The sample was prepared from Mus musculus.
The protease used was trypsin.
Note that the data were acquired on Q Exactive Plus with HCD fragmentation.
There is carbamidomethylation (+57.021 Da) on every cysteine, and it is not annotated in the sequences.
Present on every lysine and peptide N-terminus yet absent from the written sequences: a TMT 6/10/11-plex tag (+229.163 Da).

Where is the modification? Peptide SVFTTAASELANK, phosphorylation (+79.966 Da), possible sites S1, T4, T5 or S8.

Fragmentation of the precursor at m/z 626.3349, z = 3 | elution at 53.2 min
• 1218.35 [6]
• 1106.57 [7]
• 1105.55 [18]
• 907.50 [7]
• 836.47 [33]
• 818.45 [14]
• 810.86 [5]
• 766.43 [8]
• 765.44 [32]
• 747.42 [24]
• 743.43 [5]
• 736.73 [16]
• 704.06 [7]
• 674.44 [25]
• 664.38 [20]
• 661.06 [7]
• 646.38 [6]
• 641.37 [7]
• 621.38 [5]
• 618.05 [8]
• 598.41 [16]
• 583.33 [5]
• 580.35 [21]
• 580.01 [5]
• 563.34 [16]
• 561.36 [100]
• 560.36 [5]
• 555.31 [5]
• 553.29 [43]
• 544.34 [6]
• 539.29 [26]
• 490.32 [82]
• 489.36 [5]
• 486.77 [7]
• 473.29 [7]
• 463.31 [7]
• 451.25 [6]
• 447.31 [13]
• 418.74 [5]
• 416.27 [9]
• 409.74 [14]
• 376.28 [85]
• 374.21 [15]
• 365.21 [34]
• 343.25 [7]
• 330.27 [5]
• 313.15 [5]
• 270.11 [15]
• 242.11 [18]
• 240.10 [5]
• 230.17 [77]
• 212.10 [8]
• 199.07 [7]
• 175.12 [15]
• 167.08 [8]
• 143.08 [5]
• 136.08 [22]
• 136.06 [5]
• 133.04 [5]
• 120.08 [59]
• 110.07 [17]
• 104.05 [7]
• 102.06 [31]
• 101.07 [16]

Modified at S8: SVFTTAAS[Phospho]ELANK. Placement on S8 fits b5 at 765.44, b6 at 836.47 and b7 at 907.50; placement on T5 does not. Ion(s) b4 at 664.38, b5 at 765.44 and b6 at 836.47: match for S8, no match for T4. Fits S8, not S1: b4 at 664.38, b5 at 765.44 and b6 at 836.47.

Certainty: confident, 99%
Ions assigned: 376.28: y1 +K, 490.32: y2 +N, 561.36: y3 +A, 674.44: y4 +L, 416.27: b2 +SV, 563.34: b3 +F, 664.38: b4 +T, 765.44: b5 +T, 836.47: b6 +A, 907.50: b7 +A, 473.29: y2-NH3, 646.38: b4-H2O, 747.42: b5-H2O, 818.45: b6-H2O, 143.08: internal AA, 102.06: imm E, 120.08: imm F, 230.17: intact tag